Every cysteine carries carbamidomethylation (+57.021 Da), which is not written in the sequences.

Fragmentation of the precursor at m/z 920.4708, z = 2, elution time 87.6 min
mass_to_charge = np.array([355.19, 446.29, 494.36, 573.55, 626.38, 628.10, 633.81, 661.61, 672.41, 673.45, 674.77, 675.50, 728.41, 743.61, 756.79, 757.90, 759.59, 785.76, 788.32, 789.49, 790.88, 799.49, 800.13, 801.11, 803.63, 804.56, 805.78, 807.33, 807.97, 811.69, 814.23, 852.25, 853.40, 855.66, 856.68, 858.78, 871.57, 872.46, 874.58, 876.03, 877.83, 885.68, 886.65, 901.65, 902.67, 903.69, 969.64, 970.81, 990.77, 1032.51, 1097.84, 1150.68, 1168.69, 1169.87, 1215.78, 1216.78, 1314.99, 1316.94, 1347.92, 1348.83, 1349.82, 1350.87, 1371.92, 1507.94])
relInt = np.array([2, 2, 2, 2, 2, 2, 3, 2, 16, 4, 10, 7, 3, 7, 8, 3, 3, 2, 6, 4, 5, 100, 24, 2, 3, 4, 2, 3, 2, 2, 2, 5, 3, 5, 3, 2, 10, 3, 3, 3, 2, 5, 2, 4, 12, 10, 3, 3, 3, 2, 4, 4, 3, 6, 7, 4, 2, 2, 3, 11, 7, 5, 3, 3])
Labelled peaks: 446.29 = y3, 672.41 = y5, 673.45 = y5 M+1, 743.61 = y6, 799.49 = y14^2, 871.57 = y7, 872.46 = y7 M+1, 969.64 = b9, 970.81 = y8, 1097.84 = b10, 1150.68 = b11-H2O, 1168.69 = b11, 1215.78 = y10, 1216.78 = y10 M+1, 1314.99 = y11, 1371.92 = y12, 1507.94 = b14
Putative peptide: EIPEGVNMVQAPEIWK [99%]
Modified residues: none | Error: +1.8 ppm | Explained intensity: 46% | Bonds covered: 10 of 15 | Protein: Major intracellular serine protease (HNR31_003402, A0A7V9Z9R1) | Residues: 21-36 | Species: Thermaerobacillus caldiproteolyticus | Order not fixed by the main ion series: E1-I2, P3-E4, N7-M8, P12-E13, W15-K16

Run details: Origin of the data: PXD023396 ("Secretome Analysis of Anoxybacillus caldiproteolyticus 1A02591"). The biological source of the sample is Thermaerobacillus caldiproteolyticus. Sample details: strain: 1A02591; material: culture supernatant (secretome); medium: casein medium (0.3% casein, 0.2% yeast extract, artificial seawater, pH 7.5); time: 12 h growth at 55°C; extract: TCA/acetone precipitated proteins, trypsin digest; genome: JAEILW000000000. Protein cleavage by trypsin. Tandem mass spectra were obtained on LTQ Orbitrap Elite by means of CID fragmentation. Low-resolution MS/MS; allow 0.5 m/z on fragment masses.